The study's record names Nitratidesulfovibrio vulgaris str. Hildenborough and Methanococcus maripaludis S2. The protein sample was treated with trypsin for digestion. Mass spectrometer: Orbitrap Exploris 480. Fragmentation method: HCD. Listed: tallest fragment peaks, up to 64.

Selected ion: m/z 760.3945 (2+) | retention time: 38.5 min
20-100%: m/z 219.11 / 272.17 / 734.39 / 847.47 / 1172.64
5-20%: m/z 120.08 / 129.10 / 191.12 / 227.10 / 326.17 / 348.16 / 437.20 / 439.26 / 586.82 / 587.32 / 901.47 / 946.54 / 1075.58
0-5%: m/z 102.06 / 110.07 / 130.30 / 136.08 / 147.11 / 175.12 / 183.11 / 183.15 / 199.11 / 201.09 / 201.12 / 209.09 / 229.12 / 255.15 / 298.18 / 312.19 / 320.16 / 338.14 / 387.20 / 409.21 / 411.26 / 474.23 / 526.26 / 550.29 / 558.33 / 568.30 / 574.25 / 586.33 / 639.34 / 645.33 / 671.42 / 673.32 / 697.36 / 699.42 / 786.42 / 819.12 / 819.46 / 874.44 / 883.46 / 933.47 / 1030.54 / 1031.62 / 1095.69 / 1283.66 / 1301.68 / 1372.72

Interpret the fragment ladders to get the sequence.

The precursor ion at m/z 760.3945 carries charge 2+, so its neutral mass is 1518.774 Da.

y ladder, read from the C-terminal end, beginning with water plus a proton (19.018):
y1 175.12: +156.10 = R
y2 272.17: +97.05 = P
y3 387.20: +115.03 = D
y4 474.23: +87.03 = S
y5 587.32: +113.09 = L/I
y6 734.39: +147.07 = F
y7 847.47: +113.08 = L/I
y8 946.54: +99.07 = V
y9 1075.58: +129.04 = E
y10 1172.64: +97.06 = P
y11 1301.68: +129.04 = E
y12 1372.72: +71.04 = A
From the final y ion to the whole peptide (MH+): 147.06 = F

b ladder (N-terminus first), start = proton (1.007):
b2 219.11: +218.10 = a gap that fits A + F (order open)
b3 348.16: +129.05 = E
b5 574.25: +226.09 = a gap that fits E + P (order open)
b6 673.32: +99.07 = V
b8 933.47: +260.15 = a gap that fits F + L/I (order open)

Match = FAEPEVLFLSDPR, mass (calc.) = 1518.772 Da. The steps do not tell L from I, so the letters chosen there are not shown by the ladders.

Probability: 99%
Ion assignments: y1 175.12 | y2 272.17 | y3 387.20 | y4 474.23 | y5 587.32 | y6 734.39 | y7 847.47 | y8 946.54 | y9 1075.58 | y10 1172.64 | y10++ 586.82 | y11 1301.68 | y12 1372.72 | b2 219.11 | b3 348.16 | b5 574.25 | b6 673.32 | b8 933.47 | y2-NH3 255.15 | y11-H2O 1283.66 | a2 191.12 | a3 320.16 | a6 645.33 | internal LS-H2O 183.11 | internal EP-CO 199.11 | internal AE 201.09 | internal LS 201.12 | internal EP-H2O 209.09 | internal EP 227.10 | internal EV 229.12 | internal PEV 326.17 | internal PEVL 439.26 | internal PEVLF 586.33 | imm. E 102.06 | imm. F 120.08